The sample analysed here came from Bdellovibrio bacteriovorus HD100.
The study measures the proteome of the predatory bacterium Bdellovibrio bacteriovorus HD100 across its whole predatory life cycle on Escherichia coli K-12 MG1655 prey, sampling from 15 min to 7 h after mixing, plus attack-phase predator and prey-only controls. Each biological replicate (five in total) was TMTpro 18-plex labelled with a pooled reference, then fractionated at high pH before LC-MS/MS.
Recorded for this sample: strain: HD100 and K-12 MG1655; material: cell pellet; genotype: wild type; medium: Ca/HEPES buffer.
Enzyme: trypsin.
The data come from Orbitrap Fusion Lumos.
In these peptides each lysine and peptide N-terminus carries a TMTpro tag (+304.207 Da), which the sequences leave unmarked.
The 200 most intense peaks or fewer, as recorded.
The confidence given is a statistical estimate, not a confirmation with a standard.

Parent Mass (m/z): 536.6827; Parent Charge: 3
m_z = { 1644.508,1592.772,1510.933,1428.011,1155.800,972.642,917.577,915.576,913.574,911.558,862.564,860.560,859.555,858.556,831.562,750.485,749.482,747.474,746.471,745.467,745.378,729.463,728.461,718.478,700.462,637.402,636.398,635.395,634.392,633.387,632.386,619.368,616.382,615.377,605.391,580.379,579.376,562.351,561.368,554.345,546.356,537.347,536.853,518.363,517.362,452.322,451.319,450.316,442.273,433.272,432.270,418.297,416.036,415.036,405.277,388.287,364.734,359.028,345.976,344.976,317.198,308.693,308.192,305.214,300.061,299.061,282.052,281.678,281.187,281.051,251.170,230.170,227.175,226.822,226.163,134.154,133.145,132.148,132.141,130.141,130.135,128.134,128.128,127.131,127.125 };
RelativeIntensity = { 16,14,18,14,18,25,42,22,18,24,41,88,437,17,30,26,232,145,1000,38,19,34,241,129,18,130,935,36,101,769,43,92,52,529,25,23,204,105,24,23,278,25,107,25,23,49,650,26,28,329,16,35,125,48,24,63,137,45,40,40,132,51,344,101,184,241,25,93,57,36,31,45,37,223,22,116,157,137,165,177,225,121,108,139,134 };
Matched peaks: 451.319: y1, 226.163: y1^2+, 579.376: y2, 636.398: y3, 749.482: y4, 862.564: y5, 433.272: b1, 546.356: b2, 633.387: b3, 746.471: b4, 859.555: b5, 972.642: b6, 561.368: y2-H2O, 562.351: y2-NH3, 281.678: y2-NH3^2+, 619.368: y3-NH3, 615.377: b3-H2O, 728.461: b4-H2O, 405.277: a1, 518.363: a2, 605.391: a3, 718.478: a4, 831.562: a5, 227.175: int. IL, 305.214: tag ion, 127.125: reporter ion, 127.131: reporter ion, 128.128: reporter ion, 128.134: reporter ion, 130.135: reporter ion, 130.141: reporter ion, 132.141: reporter ion, 132.148: reporter ion, 133.145: reporter ion, 134.154: reporter ion, 452.322: y1 iso1, 580.379: y2 iso1, 616.382: b3-H2O iso1, 634.392: b3 iso1, 635.395: b3 iso2, 637.402: y3 iso1, 729.463: b4-H2O iso1, 747.474: b4 iso1, 750.485: y4 iso1, 860.560: b5 iso1
What it could be: {"QISILLGQK": "very strong"}
Elemental formula: C61[13C]14H132N14[15N]4O19 | Calculated mass: 1607.0267 Da | Mass error: -0.3 ppm | Share of listed intensity explained: 78% | Cleavages seen: 8 of 8 | Protein: ABC-type daunorubicin resistance ATP-binding protein (drrA, Q6MHF8) | Organism: Bdellovibrio bacteriovorus | Observed mass: 1607.026 Da